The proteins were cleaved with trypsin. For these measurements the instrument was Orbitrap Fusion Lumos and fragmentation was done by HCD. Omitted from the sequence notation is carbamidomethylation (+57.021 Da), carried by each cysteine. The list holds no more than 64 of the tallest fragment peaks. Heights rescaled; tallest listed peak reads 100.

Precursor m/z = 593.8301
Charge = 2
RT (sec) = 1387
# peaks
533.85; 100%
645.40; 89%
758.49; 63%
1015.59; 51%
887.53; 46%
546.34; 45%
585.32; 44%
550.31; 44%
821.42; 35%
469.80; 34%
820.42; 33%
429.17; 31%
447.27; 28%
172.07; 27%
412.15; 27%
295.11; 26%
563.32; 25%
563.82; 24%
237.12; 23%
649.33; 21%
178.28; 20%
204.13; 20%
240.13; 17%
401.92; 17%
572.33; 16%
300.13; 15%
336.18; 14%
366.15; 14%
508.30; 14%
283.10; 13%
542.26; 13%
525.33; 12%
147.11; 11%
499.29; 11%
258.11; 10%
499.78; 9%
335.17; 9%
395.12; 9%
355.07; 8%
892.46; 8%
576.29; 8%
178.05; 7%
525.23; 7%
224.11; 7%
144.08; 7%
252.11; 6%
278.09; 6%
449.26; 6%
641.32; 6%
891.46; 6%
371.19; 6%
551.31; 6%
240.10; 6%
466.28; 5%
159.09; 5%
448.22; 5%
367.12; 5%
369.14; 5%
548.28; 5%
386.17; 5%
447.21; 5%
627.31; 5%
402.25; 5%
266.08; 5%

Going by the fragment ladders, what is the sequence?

The precursor, m/z 593.8301 with charge state 2+, has neutral mass 1185.646 Da.

y-ion series, C-terminus onward, starting at 19.018 (water plus a proton):
y1 147.11: +128.09 = K
y2 204.13: +57.02 = G
y4 447.27: +243.14 = a gap (could be D + K, or R + S, in either order)
y5 546.34: +99.07 = V
y6 645.40: +99.06 = V
y7 758.49: +113.09 = L/I
y8 887.53: +129.04 = E
y9 1015.59: +128.06 = Q
Remaining mass between the last y ion and MH+: 171.06 = a gap (could be G + N, in either order)

We read the b series from the N-terminus, starting from a proton (1.007):
b 172.07: +171.06 = a gap (could be G + N, in either order)
b 300.13: +128.06 = Q
b 429.17: +129.04 = E
b 542.26: +113.09 = L/I
b 641.32: +99.06 = V

Sequence with mass gaps: <gap 171.06>QELVV<gap 243.14>GK. L is written for L/I.

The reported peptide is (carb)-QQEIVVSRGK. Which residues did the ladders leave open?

Gap 171.06 -> (carb)-Q (171.064)
Gap 243.14 -> SR (243.133)
Total: 1185.647 Da calculated, 1185.646 Da from the precursor.

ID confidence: 85%
Annotated peaks:
ion	m/z
y1	147.11
y2	204.13
y4	447.27
y5	546.34
y6	645.40
y7	758.49
y8	887.53
y9	1015.59
y9++	508.30
b1	172.07
b2	300.13
b3	429.17
b4	542.26
b5	641.32
y9-H2O++	499.29
y9-NH3++	499.78
b2-NH3	283.10
b3-NH3	412.15
b4-NH3	525.23
a1	144.08
prec-NH3++	585.32
int(QE-H2O)	240.10
int(QE)	258.11
int(QEI)	371.19